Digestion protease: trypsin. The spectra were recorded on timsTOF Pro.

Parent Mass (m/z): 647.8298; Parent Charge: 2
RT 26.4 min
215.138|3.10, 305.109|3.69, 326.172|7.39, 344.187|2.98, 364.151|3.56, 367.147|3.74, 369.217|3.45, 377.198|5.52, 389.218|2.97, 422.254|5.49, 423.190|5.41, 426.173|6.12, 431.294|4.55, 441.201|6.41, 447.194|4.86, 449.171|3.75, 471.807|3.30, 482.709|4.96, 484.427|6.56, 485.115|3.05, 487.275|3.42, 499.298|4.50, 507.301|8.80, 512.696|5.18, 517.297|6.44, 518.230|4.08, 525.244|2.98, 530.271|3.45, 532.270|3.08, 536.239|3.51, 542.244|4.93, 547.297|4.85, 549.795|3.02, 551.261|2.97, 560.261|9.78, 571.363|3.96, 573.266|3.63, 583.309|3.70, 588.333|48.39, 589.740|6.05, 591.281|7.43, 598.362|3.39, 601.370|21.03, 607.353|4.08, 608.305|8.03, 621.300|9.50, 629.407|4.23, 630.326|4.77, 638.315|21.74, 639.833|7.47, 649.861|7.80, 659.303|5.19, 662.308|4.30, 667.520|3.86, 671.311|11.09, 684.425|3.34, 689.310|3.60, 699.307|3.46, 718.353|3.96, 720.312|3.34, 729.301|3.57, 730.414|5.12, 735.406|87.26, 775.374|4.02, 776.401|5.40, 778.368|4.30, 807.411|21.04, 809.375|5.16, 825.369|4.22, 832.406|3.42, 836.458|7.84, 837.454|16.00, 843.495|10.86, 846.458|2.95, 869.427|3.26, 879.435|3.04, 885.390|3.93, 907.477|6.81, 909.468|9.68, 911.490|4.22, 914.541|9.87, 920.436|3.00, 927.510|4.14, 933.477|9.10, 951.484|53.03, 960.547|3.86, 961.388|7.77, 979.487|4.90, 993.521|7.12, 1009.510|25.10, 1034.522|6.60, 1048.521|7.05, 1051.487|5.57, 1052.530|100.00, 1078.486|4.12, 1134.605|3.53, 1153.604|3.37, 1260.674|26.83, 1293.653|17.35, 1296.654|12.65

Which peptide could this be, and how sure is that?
{"Q[Deamidated]ITDTFAEAAVK": 0.99}

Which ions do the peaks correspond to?
a_2 215.138
b_3-H2O 326.172
b_3 344.187
int(DTF) 364.151
b_4-H2O 441.201
y_5-H2O 499.298
y_5 517.297
b_5-H2O 542.244
b_5 560.261
y_11++ 583.309
y_6 588.333
b_6-H2O 689.310
y_7 735.406
b_7 778.368
y_8 836.458
y_9-H2O 933.477
y_9 951.484
y_10-H2O 1034.522
y_10 1052.530

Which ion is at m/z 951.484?
m/z 951.484 is assigned as y_9, that is, the last 9 residues (DTFAEAAVK), charge 1+.

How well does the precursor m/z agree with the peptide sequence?
Calculated m/z 647.8299 implies an error of -0.2 ppm.